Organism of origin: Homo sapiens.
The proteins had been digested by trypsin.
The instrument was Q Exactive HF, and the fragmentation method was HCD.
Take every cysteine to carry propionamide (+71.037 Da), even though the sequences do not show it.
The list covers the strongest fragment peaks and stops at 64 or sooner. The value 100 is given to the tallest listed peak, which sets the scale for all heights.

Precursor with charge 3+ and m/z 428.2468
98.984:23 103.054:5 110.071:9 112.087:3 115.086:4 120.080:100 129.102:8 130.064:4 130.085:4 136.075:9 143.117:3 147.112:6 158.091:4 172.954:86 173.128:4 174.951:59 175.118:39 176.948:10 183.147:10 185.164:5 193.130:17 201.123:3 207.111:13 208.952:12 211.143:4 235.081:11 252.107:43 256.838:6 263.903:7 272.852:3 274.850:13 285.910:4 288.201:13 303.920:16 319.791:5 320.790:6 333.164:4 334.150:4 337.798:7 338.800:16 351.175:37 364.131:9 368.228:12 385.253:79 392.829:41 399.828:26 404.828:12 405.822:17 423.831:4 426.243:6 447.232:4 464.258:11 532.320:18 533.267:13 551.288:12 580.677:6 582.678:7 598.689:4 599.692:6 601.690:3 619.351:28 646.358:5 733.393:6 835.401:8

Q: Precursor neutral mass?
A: In daltons, 1281.719, from (m/z − 1.00728) × 3.

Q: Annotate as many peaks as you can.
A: 110.071: imm H, 112.087: imm R-17, 120.080: imm F, 158.091: y1-17, 173.128: int. LS-28, 175.118: y1, 183.147: int. PI-28, 193.130: y3(2+), 201.123: int. LS, 211.143: int. PI, 235.081: b2-17, 252.107: b2, 288.201: y2, 333.164: b3-18, 334.150: b3-17, 351.175: b3, 368.228: y3-17, 385.253: y3, 447.232: b4-17, 464.258: b4, 532.320: y4, 551.288: b5, 619.351: y5, 646.358: b6-18, 733.393: b7-18

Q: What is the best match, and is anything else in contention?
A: NHVLSLSFPIR (prob. 99%)